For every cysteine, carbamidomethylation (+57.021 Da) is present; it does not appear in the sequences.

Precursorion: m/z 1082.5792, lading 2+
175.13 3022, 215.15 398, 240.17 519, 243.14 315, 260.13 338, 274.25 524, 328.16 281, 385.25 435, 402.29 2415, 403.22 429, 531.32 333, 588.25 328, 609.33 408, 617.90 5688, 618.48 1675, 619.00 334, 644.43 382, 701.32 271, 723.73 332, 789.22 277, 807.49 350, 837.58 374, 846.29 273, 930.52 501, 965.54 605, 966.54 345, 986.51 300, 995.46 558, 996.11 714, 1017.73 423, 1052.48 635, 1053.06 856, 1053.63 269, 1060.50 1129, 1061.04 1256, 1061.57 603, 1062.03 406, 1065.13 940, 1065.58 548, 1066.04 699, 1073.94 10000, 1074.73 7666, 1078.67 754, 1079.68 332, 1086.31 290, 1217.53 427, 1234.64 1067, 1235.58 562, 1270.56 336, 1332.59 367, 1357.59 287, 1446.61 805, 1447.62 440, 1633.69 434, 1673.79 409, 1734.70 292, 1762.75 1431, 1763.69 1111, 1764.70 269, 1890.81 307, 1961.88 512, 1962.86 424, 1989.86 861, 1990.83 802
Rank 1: ITMQNLNDRLASYLEKVR, 99%
Molecular formula: C93H158N28O29S; Calculated mass: 2163.1470 Da; Explained intensity: 58%; Precursor neutral mass: 2163.144 Da; Residues the ladder does not order: I1-T2, M3-N5, N7-D8
Identified fragments:
175.13  y1 +R
274.25  y2 +V
402.29  y3 +K
531.32  y4 +E
644.43  y5 +L
807.49  y6 +Y
965.54  y8 +AS
1078.67  y9 +L
1234.64  y10 +R
617.90  y10 2+
215.15  b2 +IT
588.25  b5 +MQN
701.32  b6 +L
930.52  b8 +ND
1270.56  b11 +RLA
1357.59  b12 +S
1633.69  b14 +YL
1762.75  b15 +E
1989.86  b17 +KV
385.25  y3-NH3
1060.50  y9-H2O
328.16  b3-H2O
1073.94  p-H2O 2+
403.22  y3 isotope
966.54  y8 isotope
1079.68  y9 isotope
1235.58  y10 isotope
1763.69  b15 isotope
1990.83  b17 isotope

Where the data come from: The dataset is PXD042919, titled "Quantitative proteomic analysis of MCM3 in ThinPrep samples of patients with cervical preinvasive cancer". The biological material was derived from Homo sapiens. Conditions of this sample: material: cervical cytology cells (ThinPrep liquid-based sample); method: Orbitrap Fusion Lumos, DDA. The enzyme used for digestion was trypsin. The fragment scans are low resolution (about ±0.5 m/z).